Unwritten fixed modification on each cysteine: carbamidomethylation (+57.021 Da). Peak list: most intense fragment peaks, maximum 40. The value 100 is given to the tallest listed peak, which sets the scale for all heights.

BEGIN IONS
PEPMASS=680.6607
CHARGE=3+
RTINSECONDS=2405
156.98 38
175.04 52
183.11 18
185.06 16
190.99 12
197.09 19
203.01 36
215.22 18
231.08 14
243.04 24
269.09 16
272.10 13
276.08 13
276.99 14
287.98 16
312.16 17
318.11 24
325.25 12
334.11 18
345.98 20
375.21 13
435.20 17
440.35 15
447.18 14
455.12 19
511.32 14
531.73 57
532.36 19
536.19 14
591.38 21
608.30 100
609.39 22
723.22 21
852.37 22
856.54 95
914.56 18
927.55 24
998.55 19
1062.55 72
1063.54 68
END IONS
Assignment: SDDDGFEIVPIEDPAKHR - almost certain, 99%
Mods: none
Formula: C88H134N24O32
Theoretical neutral mass: 2038.9596 Da
Precursor mass error: +0.3 ppm
Bonds covered: 9 of 17
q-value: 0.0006
Source protein: pre-rRNA 2'-O-ribose RNA methyltransferase FTSJ3 (FTSJ3, Q8IY81)
Residues: 644-661
Protein's organism: Homo sapiens
Neutral mass: 2038.960 Da
Peak assignments: 156.98: y1-H2O or y2(2+), 175.04: y1, 185.06: b2-H2O, 203.01: b2, 312.16: y2, 318.11: b3, 440.35: y3 or b8(2+), 511.32: y4, 531.73: y9(2+), 591.38: y5-NH3, 608.30: y5, 609.39: y5 M+1, 723.22: y6, 852.37: y7, 1062.55: y9

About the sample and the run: The biological source of the sample is Homo sapiens. Sample conditions: strain: U2OS; material: cell lysate immunoprecipitate; treatment: neocarzinostatin; time: 2 h; antibody: control IgG; extract: immunoprecipitation, on-bead digestion. Digestion: trypsin. For these measurements the instrument was Orbitrap Fusion Lumos and fragmentation was done by HCD. Fragment tolerance: 0.5 m/z.